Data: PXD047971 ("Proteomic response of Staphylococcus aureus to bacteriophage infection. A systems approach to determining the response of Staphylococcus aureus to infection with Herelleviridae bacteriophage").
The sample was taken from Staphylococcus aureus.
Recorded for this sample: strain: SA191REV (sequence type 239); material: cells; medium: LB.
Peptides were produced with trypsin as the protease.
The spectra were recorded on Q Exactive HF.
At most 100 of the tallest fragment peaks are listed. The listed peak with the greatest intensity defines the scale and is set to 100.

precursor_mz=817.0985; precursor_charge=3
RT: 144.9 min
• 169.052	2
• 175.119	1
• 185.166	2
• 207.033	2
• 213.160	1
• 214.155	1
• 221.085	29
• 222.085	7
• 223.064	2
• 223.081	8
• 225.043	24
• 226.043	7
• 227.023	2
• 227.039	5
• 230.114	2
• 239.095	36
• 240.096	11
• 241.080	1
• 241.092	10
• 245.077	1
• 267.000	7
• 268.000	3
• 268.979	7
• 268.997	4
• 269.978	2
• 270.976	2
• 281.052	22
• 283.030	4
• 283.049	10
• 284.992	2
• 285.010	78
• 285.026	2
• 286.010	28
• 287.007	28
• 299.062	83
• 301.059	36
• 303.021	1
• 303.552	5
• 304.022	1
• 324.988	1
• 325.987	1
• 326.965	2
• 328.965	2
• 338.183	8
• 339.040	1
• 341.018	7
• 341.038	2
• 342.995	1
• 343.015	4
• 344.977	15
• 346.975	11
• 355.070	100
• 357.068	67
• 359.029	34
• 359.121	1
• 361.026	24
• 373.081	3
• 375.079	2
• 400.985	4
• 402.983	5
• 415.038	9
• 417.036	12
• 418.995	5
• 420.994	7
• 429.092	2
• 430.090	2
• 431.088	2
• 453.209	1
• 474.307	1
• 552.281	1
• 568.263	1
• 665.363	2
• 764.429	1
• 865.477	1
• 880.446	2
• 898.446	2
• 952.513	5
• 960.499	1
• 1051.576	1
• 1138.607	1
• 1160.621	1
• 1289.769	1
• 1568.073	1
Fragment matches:
y_1 175.119
a_2 214.155
y_2 338.183
y_3 453.209
y_4 552.281
b_5-NH3 568.263
y_5 665.363
y_6 764.429
y_7 865.477
b_8-H2O 880.446
b_8 898.446
y_8 952.513
y_9 1051.576
y_10 1138.607
Candidate sequences:
#1 QLVDEIAEVLSNSVSTVIVDYR (0.90)
Molecular formula: C107H177N27O38 | Precursor error: -0.5 ppm | Bond coverage: 11 of 21 | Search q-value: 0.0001 | From protein: Large ribosomal subunit protein uL10 (rplJ, P66048) | Position in protein: 10-31 | Organism: Staphylococcus aureus | Observed mass: 2448.274 Da | Stretches of unproven order: Q1-E8, V9-N12